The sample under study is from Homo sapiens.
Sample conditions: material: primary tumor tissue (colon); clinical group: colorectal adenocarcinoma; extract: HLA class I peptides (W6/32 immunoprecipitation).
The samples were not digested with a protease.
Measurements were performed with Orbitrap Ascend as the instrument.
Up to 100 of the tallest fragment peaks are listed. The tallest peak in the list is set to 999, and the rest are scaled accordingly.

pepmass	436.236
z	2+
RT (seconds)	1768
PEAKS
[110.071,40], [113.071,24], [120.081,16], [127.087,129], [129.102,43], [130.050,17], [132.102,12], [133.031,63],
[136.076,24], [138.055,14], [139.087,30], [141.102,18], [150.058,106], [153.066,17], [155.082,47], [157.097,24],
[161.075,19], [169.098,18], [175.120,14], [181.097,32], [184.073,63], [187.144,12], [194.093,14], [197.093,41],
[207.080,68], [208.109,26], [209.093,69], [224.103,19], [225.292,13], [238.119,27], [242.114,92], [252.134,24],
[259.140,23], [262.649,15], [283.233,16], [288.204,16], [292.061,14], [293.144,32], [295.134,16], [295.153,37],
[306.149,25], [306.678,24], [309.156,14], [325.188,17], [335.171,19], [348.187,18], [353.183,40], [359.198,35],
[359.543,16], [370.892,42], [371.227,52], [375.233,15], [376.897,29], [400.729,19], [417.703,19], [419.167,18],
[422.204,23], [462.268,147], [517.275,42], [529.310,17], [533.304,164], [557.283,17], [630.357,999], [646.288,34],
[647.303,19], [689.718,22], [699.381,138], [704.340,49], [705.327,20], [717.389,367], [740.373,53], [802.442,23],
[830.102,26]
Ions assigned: [(127.087, "a(2)"), (132.102, "y(1)"), (141.102, "int. PA-CO"), (155.082, "b(2)"), (169.098, "int. PA"), (224.103, "b(3)-H2O"), (242.114, "b(3)"), (288.204, "y(2)"), (306.678, "y(6)-H2O 2+"), (353.183, "int. PSPA"), (359.198, "y(7) 2+"), (375.233, "y(3)"), (462.268, "y(4)"), (533.304, "y(5)"), (630.357, "y(6)"), (699.381, "y(7)-H2O"), (717.389, "y(7)"), (740.373, "b(8)")]
Call: GPSPASSRL
Certainty: almost certain, 99%
Elemental formula: C36H62N12O13
Calculated monoisotopic mass: 870.4559 Da
Share of listed intensity explained: 60%
Bonds covered: 7 of 8
Neutral mass: 870.457 Da
Stretches of unproven order: G1-P2